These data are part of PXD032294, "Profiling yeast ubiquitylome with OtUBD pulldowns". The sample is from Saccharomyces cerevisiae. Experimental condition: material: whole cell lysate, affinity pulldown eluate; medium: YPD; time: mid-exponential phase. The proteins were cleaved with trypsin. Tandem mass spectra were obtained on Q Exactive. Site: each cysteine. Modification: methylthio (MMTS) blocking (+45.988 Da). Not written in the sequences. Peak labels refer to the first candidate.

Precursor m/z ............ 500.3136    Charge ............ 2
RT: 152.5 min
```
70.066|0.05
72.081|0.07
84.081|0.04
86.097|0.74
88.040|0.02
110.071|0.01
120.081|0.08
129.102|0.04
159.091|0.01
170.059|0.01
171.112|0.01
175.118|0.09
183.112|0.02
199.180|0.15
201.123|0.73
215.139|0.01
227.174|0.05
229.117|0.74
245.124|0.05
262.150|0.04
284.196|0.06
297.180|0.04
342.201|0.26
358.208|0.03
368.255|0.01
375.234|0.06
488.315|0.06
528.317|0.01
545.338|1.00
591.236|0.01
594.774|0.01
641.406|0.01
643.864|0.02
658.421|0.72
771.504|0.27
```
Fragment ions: 175.118 (y1); 262.150 (y2); 375.234 (y3); 488.315 (y4); 545.338 (y5); 658.421 (y6); 771.504 (y7); 229.117 (b2); 342.201 (b3); 245.124 (y2-NH3); 358.208 (y3-NH3); 528.317 (y5-NH3); 88.040 (a1); 201.123 (a2); 171.112 (int(IG)); 199.180 (int(LL-CO)); 227.174 (int(LL)); 284.196 (int(LIG)); 86.097 (immonium L/I)
Putative peptide: DLLIGLLSR
Confidence: 99%
PTMs: none | Calculated mass: 998.6124 Da | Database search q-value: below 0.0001 | Order not shown by the fragments: D1-L2